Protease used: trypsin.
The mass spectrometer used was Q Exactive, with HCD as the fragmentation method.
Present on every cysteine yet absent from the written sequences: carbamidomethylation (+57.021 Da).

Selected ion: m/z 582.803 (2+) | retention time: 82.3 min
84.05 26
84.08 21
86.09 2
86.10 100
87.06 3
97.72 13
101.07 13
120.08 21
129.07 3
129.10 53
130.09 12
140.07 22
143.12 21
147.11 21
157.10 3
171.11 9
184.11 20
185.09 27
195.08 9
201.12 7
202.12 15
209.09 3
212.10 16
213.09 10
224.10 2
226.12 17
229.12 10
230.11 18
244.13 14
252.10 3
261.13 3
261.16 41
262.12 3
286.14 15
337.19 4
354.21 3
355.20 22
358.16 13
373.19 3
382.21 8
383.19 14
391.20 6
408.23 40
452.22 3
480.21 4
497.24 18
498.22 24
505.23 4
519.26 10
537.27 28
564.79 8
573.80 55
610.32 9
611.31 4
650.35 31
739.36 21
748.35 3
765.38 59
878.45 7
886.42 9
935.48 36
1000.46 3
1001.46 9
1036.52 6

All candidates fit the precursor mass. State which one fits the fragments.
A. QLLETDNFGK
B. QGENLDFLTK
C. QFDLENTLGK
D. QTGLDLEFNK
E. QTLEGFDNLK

D. b and y ions matched in the spectrum: 2 for A, 2 for B, 2 for C, 9 for D and 4 for E.

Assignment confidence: 99%
Matched peaks:
* 84.05 = imm(E-H2O)
* 84.08 = imm(K-NH3)
* 86.10 = imm(L/I)
* 87.06 = imm(N)
* 101.07 = a1
* 120.08 = imm(F)
* 129.10 = y1-H2O
* 130.09 = y1-NH3
* 143.12 = internal GL-CO
* 147.11 = y1
* 171.11 = internal GL
* 201.12 = internal LD-CO
* 202.12 = a2
* 212.10 = b2-H2O
* 213.09 = b2-NH3
* 229.12 = internal LD
* 230.11 = b2
* 244.13 = y2-NH3
* 261.16 = y2
* 262.12 = internal FN
* 286.14 = internal GLD
* 358.16 = internal DLE
* 382.21 = b4-H2O
* 383.19 = y6 2+
* 391.20 = y3-NH3
* 408.23 = y3
* 497.24 = b5-H2O
* 498.22 = b5-NH3
* 505.23 = internal DLEF
* 519.26 = y4-H2O
* 537.27 = y4
* 573.80 = precursor-H2O 2+
* 610.32 = b6-H2O
* 611.31 = b6-NH3
* 650.35 = y5
* 739.36 = b7-H2O
* 748.35 = y6-NH3
* 765.38 = y6
* 935.48 = y8
* 1001.46 = b9-NH3